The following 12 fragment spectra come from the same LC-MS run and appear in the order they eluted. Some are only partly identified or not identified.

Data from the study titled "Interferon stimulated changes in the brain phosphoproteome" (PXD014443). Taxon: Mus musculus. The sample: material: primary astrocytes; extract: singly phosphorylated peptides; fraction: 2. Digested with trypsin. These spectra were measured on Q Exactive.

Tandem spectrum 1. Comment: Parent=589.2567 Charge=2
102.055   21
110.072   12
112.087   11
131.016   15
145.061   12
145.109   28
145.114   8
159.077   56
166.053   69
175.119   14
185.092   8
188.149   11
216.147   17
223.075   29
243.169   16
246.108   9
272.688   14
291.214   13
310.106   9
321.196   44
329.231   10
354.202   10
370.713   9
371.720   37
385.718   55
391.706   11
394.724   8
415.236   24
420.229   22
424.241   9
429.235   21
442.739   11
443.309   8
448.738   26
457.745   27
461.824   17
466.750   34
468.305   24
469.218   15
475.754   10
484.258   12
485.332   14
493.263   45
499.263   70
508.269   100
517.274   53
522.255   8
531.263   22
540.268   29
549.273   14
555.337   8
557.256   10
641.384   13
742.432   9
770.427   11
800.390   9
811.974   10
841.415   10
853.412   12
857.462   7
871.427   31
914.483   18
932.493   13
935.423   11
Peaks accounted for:
y1 +M[Oxidation] 166.05
y2 +G 223.08
y3 +S 310.11
b1 +[iTRAQ4plex]-A 216.15
b2 +L 329.23
b3 +R 485.33
y2-CH4SO 159.08
y3-CH4SO 246.11
b3-NH3 468.31
b4-NH3 555.34
b5-H3PO4 641.38
b5-H3PO4 2+ 321.20
b6-H3PO4 770.43
b6-H3PO4 2+ 385.72
b7-H3PO4 857.46
b7-H3PO4 2+ 429.24
b7-H2O 2+ 469.22
b8-H3PO4 914.48
b8-H3PO4 2+ 457.75
a1 188.15
precursor-H3PO4 2+ 540.27
precursor-CH4SO 2+ 557.26
imm E 102.06
imm R-NH3 112.09
intact tag 145.11
Candidate peptides: {"[iTRAQ4plex]-ALRSS[Phospho]ESGM[Oxidation]": 0.95}
Chemical formula: C40[13C]3H77N13[15N]O20PS; Explained intensity: 42%; Protein match: Adhesion G protein-coupled receptor E5 (Adgre5, Q9Z0M6); Location: 810-818

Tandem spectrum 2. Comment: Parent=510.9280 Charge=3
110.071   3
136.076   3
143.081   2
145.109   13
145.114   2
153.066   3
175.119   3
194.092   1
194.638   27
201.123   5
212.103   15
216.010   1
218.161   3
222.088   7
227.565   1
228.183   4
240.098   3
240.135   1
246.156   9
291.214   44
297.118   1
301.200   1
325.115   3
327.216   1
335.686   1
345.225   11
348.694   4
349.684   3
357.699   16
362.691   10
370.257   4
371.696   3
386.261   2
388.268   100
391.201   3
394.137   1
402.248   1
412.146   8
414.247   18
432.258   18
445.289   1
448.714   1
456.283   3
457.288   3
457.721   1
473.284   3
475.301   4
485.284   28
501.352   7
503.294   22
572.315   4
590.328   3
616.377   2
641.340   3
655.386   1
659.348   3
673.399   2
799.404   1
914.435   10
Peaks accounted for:
y1 +K[iTRAQ4plex] 291.21
y2 +P 388.27
y2 2+ 194.64
y3 +L 501.35
y4 +D 616.38
y5 +G 673.40
b1 +[iTRAQ4plex]-T 246.16
b2 +V 345.23
b3 +S 432.26
b4 +A 503.29
b5 +S 590.33
y2-H2O 370.26
y5-H2O 655.39
b2-H2O 327.22
b3-H2O 414.25
b4-H2O 485.28
b5-H2O 572.32
b6-H3PO4 659.35
a1 218.16
a4 475.30
intact tag 145.11
Candidate peptides: {"[iTRAQ4plex]-TVSASS[Phospho]TGDLPK[iTRAQ4plex]": 0.75, "[iTRAQ4plex]-TVSASST[Phospho]GDLPK[iTRAQ4plex]": 0.20}
Localization is not certain.
Protein match: SRSF protein kinase 2 (Srpk2, O54781); Location: 485-496

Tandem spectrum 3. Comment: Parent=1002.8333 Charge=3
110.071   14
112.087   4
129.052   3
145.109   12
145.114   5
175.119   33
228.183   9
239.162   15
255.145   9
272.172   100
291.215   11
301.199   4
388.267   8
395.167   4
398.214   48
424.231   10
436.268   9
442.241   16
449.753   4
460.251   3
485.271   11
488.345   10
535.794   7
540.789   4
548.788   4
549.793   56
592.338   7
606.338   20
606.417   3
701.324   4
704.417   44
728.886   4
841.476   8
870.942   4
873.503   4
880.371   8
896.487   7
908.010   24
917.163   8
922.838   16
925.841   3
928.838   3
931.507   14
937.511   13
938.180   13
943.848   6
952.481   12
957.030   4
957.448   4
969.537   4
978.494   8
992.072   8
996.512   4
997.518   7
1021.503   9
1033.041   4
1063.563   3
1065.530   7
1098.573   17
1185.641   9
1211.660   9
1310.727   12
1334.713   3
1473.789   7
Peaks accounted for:
y1 +R 175.12
y2 +P 272.17
b2 +[iTRAQ4plex]-AK[iTRAQ4plex] 488.35
b4 +TD 704.42
b5 +H 841.48
b6 2+ +G 449.75
b7 +A 969.54
b7 2+ 485.27
b8 +E 1098.57
b8 2+ 549.79
b9 +I 1211.66
b9 2+ 606.34
b10 +V 1310.73
b11 +Y 1473.79
b12 2+ +K[iTRAQ4plex] 873.50
y2-NH3 255.15
y4-H3PO4 442.24
y7-H3PO4 701.32
y10-H3PO4 996.51
b8-H2O 2+ 540.79
b11-NH3 2+ 728.89
b13-H3PO4 2+ 908.01
internal HGAE 395.17
internal YK[iTRAQ4plex] 436.27
imm H 110.07
imm R-NH3 112.09
intact tag 145.11
Candidate peptides: {"[iTRAQ4plex]-AK[iTRAQ4plex]TDHGAEIVYK[iTRAQ4plex]S[Phospho]PVVSGDTS[Phospho]PR": 0.90, "[iTRAQ4plex]-AK[iTRAQ4plex]TDHGAEIVYK[iTRAQ4plex]S[Phospho]PVVS[Phospho]GDTSPR": 0.05}
Localization is not certain.
Chemical formula: C116[13C]9H206N33[15N]3O45P2; Explained intensity: 59%; Protein match: Microtubule-associated protein tau (Mapt, P10637); Location: 676-698

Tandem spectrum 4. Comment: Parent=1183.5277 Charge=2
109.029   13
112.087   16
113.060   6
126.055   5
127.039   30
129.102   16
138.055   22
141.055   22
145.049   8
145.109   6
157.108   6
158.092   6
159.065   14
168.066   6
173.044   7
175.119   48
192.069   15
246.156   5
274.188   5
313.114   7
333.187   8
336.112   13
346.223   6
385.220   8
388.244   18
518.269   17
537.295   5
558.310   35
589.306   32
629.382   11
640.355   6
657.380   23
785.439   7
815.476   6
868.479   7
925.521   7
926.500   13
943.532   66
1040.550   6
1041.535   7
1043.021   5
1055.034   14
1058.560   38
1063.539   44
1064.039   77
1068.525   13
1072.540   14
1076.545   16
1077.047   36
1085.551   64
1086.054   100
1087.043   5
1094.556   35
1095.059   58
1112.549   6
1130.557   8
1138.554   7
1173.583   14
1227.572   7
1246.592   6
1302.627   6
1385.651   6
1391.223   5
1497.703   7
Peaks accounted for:
y1 +R 175.12
y2 +A 246.16
y3 +S 333.19
y5 +GQ 518.27
y6 +A 589.31
y8 +LI 815.48
y9 +Q 943.53
y10 +D 1058.56
y11 +D 1173.58
y12 +E 1302.63
b2 +[iTRAQ4plex]-SR 388.24
y1-H2O 157.11
y1-NH3 158.09
y9-H2O 925.52
y9-NH3 926.50
y10-H2O 1040.55
y10-NH3 1041.54
b4-H3PO4 558.31
b5-H3PO4 657.38
b6-H3PO4 785.44
imm R-NH3 112.09
intact tag 145.11
Candidate peptides: {"[iTRAQ4plex]-SRTS[Phospho]VQT[Phospho]EDDQLIAGQSAR": 0.65, "[iTRAQ4plex]-SRT[Phospho]SVQT[Phospho]EDDQLIAGQSAR": 0.25, "[iTRAQ4plex]-S[Phospho]RTSVQT[Phospho]EDDQLIAGQSAR": 0.10}
Localization is not certain.

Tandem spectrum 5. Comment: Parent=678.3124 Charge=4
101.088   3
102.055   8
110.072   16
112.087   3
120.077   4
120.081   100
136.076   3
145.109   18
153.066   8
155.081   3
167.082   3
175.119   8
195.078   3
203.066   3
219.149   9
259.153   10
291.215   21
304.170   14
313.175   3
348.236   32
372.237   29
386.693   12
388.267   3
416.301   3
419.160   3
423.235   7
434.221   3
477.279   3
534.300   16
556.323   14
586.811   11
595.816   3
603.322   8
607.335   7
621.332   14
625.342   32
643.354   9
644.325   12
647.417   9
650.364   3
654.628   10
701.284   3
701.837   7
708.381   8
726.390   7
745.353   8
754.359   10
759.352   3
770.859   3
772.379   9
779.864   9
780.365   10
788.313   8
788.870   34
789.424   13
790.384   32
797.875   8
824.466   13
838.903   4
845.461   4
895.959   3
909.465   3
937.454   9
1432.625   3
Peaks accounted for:
y1 +K[iTRAQ4plex] 291.22
y2 +G 348.24
y3 +E 477.28
y4 +G 534.30
y5 +S 621.33
y7 +PA 789.42
b1 +[iTRAQ4plex]-N 259.15
b2 +L 372.24
b4 +PS 556.32
b5 +S 643.35
b6 +M[Oxidation] 790.38
b7 +F 937.45
y5-H2O 603.32
y11-H3PO4 2+ 586.81
y12-H3PO4 2+ 644.33
y13-H3PO4 2+ 701.84
y14-H3PO4 2+ 745.35
y15-H3PO4 2+ 788.87
b5-H2O 625.34
b6-CH4SO 726.39
b6-H2O 772.38
a7 909.47
internal SD 203.07
internal PSSM[Oxidation] 419.16
imm E 102.06
imm R-NH3 112.09
imm F 120.08
intact tag 145.11
Candidate peptides: {"[iTRAQ4plex]-NLPSSM[Oxidation]FVSSDDASRS[Phospho]PASGEGK[iTRAQ4plex]": 0.80, "[iTRAQ4plex]-NLPSSM[Oxidation]FVSSDDAS[Phospho]RSPASGEGK[iTRAQ4plex]": 0.15}
Localization is not certain.
Protein match: Lariat debranching enzyme (Dbr1, Q923B1); Location: 476-498

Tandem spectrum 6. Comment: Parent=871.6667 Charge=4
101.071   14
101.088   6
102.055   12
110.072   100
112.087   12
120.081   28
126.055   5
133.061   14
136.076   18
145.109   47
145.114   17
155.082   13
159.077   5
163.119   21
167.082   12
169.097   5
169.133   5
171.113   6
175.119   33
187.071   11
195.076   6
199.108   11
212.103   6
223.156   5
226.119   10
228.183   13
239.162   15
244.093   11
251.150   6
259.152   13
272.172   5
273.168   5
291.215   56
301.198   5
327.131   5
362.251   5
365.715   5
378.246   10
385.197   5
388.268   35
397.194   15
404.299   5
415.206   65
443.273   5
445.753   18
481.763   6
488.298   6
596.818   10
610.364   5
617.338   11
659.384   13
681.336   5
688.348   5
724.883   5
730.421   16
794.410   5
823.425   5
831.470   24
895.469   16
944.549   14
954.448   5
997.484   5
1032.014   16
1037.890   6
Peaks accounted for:
y1 +K[iTRAQ4plex] 291.22
y4 +EM[Oxidation]N 681.34
y6 +TI 895.47
b1 +[iTRAQ4plex]-N 259.15
y3-CH4SO 488.30
y4-CH4SO 617.34
y5-CH4SO 730.42
y6-CH4SO 831.47
y7-CH4SO 944.55
b3-H3PO4 415.21
imm E 102.06
imm H 110.07
intact tag 145.11
Candidate peptides: {"[iTRAQ4plex]-NSS[Phospho]PPPS[Phospho]PNK[iTRAQ4plex]NNNAVDSGIHLTIEM[Oxidation]NK[iTRAQ4plex]": 0.45, "[iTRAQ4plex]-NS[Phospho]SPPPS[Phospho]PNK[iTRAQ4plex]NNNAVDSGIHLTIEM[Oxidation]NK[iTRAQ4plex]": 0.05, "[iTRAQ4plex]-NSS[Phospho]PPPSPNK[iTRAQ4plex]NNNAVDS[Phospho]GIHLTIEM[Oxidation]NK[iTRAQ4plex]": 0.05}
Localization is not certain.

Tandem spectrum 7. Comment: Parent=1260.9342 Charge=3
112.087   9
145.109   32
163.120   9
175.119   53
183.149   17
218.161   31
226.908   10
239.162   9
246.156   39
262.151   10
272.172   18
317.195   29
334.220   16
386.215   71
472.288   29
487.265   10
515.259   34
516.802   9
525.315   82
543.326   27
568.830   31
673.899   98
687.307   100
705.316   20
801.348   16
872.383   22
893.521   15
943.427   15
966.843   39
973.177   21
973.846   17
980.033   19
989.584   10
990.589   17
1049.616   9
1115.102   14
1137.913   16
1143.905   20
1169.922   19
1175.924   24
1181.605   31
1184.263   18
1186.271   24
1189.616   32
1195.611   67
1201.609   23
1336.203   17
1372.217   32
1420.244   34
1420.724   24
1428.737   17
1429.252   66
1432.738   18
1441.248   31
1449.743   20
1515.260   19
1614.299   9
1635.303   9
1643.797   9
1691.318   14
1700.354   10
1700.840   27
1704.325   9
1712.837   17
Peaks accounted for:
y1 +R 175.12
y2 +S 262.15
y4 +PL 472.29
y5 +A 543.33
y10 1049.62
y10 2+ 525.32
y11 2+ +S 568.83
y13 2+ +PL 673.90
b1 +[iTRAQ4plex]-T 246.16
b2 +A 317.20
y10-NH3 2+ 516.80
b3-H3PO4 386.22
b4-H3PO4 515.26
b6-H3PO4 687.31
b8-H3PO4 801.35
b9-H3PO4 872.38
b10-H3PO4 943.43
a1 218.16
imm R-NH3 112.09
intact tag 145.11
Candidate peptides: {"[iTRAQ4plex]-TAS[Phospho]EGDGGAAGGAGTAGGRPMSVAGS[Phospho]PLSPGPVRAPLSR": 0.75, "[iTRAQ4plex]-TAS[Phospho]EGDGGAAGGAGTAGGRPMS[Phospho]VAGSPLSPGPVRAPLSR": 0.05}
Localization is not certain.
Protein match: Insulin receptor substrate 2 (Irs2, P81122); Location: 360-398

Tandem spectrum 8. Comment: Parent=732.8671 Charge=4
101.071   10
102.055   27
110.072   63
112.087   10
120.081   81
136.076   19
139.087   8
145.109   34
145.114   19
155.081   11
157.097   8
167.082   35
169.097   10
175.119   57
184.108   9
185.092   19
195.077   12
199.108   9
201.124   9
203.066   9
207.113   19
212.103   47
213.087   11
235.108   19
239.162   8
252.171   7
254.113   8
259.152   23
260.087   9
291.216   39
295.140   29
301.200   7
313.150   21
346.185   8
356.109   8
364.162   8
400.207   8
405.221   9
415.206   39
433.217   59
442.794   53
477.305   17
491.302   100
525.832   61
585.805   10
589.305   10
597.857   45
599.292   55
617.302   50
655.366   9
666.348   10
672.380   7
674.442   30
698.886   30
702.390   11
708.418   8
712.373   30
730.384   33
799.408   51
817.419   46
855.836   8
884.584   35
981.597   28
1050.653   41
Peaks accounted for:
y1 +R 175.12
y5 674.44
y7 +PL 884.58
y7 2+ 442.79
b1 +[iTRAQ4plex]-N 259.15
b2 +S 346.19
b3 +S 433.22
b5 +PS 617.30
b6 +I 730.38
b7 +S 817.42
y8-H3PO4 2+ 477.31
y9-H3PO4 1050.65
y9-H3PO4 2+ 525.83
y11-H3PO4 2+ 597.86
y12-H3PO4 2+ 655.37
y13-H3PO4 2+ 698.89
b3-H2O 415.21
b5-H2O 599.29
b6-H2O 712.37
b7-H2O 799.41
a3 405.22
a5 589.31
a6 702.39
internal SP-CO 157.10
internal SP-H2O 167.08
internal PN-CO 184.11
internal SP 185.09
internal SI 201.12
internal SD 203.07
internal SF-CO 207.11
internal PN 212.10
internal SF 235.11
internal SDG 260.09
internal PNT-H2O 295.14
internal PNT 313.15
imm R-NH3 112.09
imm F 120.08
intact tag 145.11
Candidate peptides: {"[iTRAQ4plex]-NSSPSISPNTSFASDGSPS[Phospho]PLGGIK[iTRAQ4plex]R": 0.99}
Chemical formula: C116[13C]6H199N34[15N]2O45P; Explained intensity: 71%; Protein match: 5'-3' exoribonuclease 2 (Xrn2, Q9DBR1); Location: 469-494

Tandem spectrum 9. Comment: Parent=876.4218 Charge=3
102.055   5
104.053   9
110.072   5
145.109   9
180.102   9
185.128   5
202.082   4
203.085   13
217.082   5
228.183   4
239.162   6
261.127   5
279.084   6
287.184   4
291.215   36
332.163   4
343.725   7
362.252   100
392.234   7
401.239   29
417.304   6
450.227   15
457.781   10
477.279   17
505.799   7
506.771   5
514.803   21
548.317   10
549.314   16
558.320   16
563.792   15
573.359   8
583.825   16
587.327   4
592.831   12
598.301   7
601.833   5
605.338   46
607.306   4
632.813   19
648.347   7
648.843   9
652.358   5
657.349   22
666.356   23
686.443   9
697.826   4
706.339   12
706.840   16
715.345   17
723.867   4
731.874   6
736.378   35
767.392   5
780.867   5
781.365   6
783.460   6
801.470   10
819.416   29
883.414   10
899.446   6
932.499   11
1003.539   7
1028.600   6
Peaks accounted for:
y1 +K[iTRAQ4plex] 291.22
y2 +A 362.25
y3 +D 477.28
y4 +A 548.32
y5 +G 605.34
y6 +M 736.38
y7 +M[Oxidation] 883.41
b1 +[iTRAQ4plex]-K[iTRAQ4plex] 417.30
b5 899.45
b5 2+ 450.23
b6 2+ +L 506.77
b7 2+ +N 563.79
b8 2+ +S 607.31
b10 2+ +SE 715.35
b11 2+ +M 780.87
y5-H2O 587.33
y7-CH4SO 819.42
y8-CH4SO 932.50
y9-CH4SO 1003.54
b3-H3PO4 573.36
b3-H3PO4 2+ 287.18
b4-H3PO4 686.44
b4-NH3 767.39
b4-H3PO4 2+ 343.73
b5-H3PO4 801.47
b5-H3PO4 2+ 401.24
b6-H3PO4 2+ 457.78
b7-H3PO4 1028.60
b7-H3PO4 2+ 514.80
b8-H3PO4 2+ 558.32
b8-H2O 2+ 598.30
b9-H3PO4 2+ 601.83
b10-H3PO4 2+ 666.36
b10-H2O 2+ 706.34
b11-H3PO4 2+ 731.87
internal AI 185.13
internal NS 202.08
internal MA 203.09
internal SE 217.08
internal IM[Oxidation] 261.13
internal M[Oxidation]M 279.08
internal AIM[Oxidation] 332.16
imm E 102.06
imm M 104.05
intact tag 145.11
b10-H2O 2+ iso1 706.84
b11 2+ iso1 781.37
Candidate peptides: {"[iTRAQ4plex]-K[iTRAQ4plex]SS[Phospho]LDLNSSEMAIM[Oxidation]MGADAK[iTRAQ4plex]": 0.60, "[iTRAQ4plex]-K[iTRAQ4plex]S[Phospho]SLDLNSSEMAIM[Oxidation]MGADAK[iTRAQ4plex]": 0.40}
Localization is not certain.
Protein match: DENN domain-containing protein 4C (Dennd4c, A6H8H2); Location: 1056-1075

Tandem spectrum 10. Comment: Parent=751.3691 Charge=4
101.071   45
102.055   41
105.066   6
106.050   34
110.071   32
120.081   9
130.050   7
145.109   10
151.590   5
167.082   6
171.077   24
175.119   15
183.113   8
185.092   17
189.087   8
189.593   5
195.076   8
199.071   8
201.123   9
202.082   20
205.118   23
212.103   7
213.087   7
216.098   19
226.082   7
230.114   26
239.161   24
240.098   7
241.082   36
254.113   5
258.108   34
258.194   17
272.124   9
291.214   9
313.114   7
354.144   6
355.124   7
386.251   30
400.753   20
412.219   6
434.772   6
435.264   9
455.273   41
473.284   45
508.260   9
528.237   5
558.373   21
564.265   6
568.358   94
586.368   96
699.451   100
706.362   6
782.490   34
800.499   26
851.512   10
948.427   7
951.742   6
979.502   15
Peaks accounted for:
y1 +S 106.05
y2 +V 205.12
b1 +[iTRAQ4plex]-L 258.19
b2 +Q 386.25
b3 +S 473.28
b4 +L 586.37
b5 +L 699.45
b6 +T 800.50
y9-H2O 2+ 508.26
b3-H2O 455.27
b4-H2O 568.36
b6-H2O 782.49
a4 558.37
internal SP-H2O 167.08
internal ST-H2O 171.08
internal SL-H2O 183.11
internal SP 185.09
internal ST 189.09
internal SL 201.12
internal NS 202.08
internal TQ-H2O 212.10
internal QS 216.10
internal TQ 230.11
internal QE-H2O 240.10
internal QE 258.11
imm Q 101.07
imm E 102.06
intact tag 145.11
Candidate peptides: {"[iTRAQ4plex]-LQSLLTS[Phospho]QENSSTTSPARNSLTQEVS": 0.65, "[iTRAQ4plex]-LQSLLTSQENSSTTSPARNS[Phospho]LTQEVS": 0.05, "[iTRAQ4plex]-LQSLLTSQENSSTTS[Phospho]PARNSLTQEVS": 0.05, "[iTRAQ4plex]-LQSLLTSQENSSTTSPARNSLT[Phospho]QEVS": 0.05}
Localization is not certain.
Protein match: Complement component receptor 1-like protein (Cr1l, Q64735); Location: 458-483

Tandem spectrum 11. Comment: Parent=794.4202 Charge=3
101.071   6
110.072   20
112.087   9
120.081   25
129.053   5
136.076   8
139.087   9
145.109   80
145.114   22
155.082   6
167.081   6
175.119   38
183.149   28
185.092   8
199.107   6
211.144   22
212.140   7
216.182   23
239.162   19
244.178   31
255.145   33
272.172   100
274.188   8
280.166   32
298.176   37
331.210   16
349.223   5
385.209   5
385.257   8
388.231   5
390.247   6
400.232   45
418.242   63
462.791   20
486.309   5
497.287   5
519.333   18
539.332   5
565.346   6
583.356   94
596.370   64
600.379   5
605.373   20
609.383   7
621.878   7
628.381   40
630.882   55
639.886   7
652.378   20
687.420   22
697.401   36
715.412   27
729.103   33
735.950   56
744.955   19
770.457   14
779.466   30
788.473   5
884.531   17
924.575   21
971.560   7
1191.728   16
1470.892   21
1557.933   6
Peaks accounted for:
y1 +R 175.12
y2 +P 272.17
y3 +I 385.26
y4 +T 486.31
y5 +P 583.36
b1 +[iTRAQ4plex]-V 244.18
b2 +S 331.21
b3 +S 418.24
b5 +PL 628.38
y2-NH3 255.15
y5-H2O 565.35
y6-H3PO4 652.38
y7-H3PO4 924.58
y7-H3PO4 2+ 462.79
y8-H3PO4 2+ 519.33
y10-H3PO4 1191.73
y10-H3PO4 2+ 596.37
y11-H3PO4 2+ 639.89
y13-H3PO4 2+ 744.96
b3-H2O 400.23
b4-H2O 497.29
b6-H3PO4 697.40
a1 216.18
a3 390.25
internal PG 155.08
internal SP-H2O 167.08
internal PL-CO 183.15
internal SP 185.09
internal PT 199.11
internal PL 211.14
internal SPL-H2O 280.17
internal SPL 298.18
internal SSPL 385.21
imm R-NH3 112.09
intact tag 145.11
Candidate peptides: {"[iTRAQ4plex]-VSSPLS[Phospho]PLSPGIK[iTRAQ4plex]S[Phospho]PTIPR": 0.80, "[iTRAQ4plex]-VSSPLSPLS[Phospho]PGIK[iTRAQ4plex]S[Phospho]PTIPR": 0.15}
Localization is not certain.
Protein match: CTTNBP2 N-terminal-like protein (Cttnbp2nl, Q99LJ0); Location: 554-572

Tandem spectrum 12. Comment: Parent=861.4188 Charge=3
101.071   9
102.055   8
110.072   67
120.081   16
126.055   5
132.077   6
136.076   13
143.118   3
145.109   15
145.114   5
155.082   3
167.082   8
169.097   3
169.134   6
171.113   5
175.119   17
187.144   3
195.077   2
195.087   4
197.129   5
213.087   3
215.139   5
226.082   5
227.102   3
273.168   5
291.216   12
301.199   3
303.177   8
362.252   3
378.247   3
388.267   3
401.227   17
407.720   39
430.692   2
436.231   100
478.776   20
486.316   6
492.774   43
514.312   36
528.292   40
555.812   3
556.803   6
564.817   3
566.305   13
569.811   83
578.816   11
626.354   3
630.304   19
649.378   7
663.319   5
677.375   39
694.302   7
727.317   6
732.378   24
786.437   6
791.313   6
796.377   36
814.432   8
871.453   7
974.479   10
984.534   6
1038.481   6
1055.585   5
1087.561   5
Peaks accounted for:
y1 +R 175.12
y2 +Q 303.18
y5 +PM[Oxidation]M[Oxidation] 694.30
b1 +[iTRAQ4plex]-Q 273.17
b3 +GA 401.23
b4 +I 514.31
b5 +Y 677.38
b6 +H 814.43
b6 2+ 407.72
b7 +G 871.45
b7 2+ 436.23
b8 +L 984.53
b8 2+ 492.77
b9 +A 1055.59
b9 2+ 528.29
b10 2+ +T 578.82
y5-CH4SO 630.30
y7-H3PO4 2+ 430.69
b10-H2O 2+ 569.81
b11-H2O 2+ 626.35
a4 486.32
a5 649.38
a6 786.44
internal GL-CO 143.12
internal GL 171.11
internal TL-CO 187.14
internal HG 195.09
internal TL-H2O 197.13
internal TL 215.14
imm Q 101.07
imm H 110.07
imm Y 136.08
intact tag 145.11
Candidate peptides: {"[iTRAQ4plex]-QGAIYHGLATLLNQPS[Phospho]PM[Oxidation]M[Oxidation]QR": 0.95}
Chemical formula: C105[13C]3H177N31[15N]O35PS2; Explained intensity: 73%; Protein match: Afadin (Afdn, Q9QZQ1); Location: 1092-1112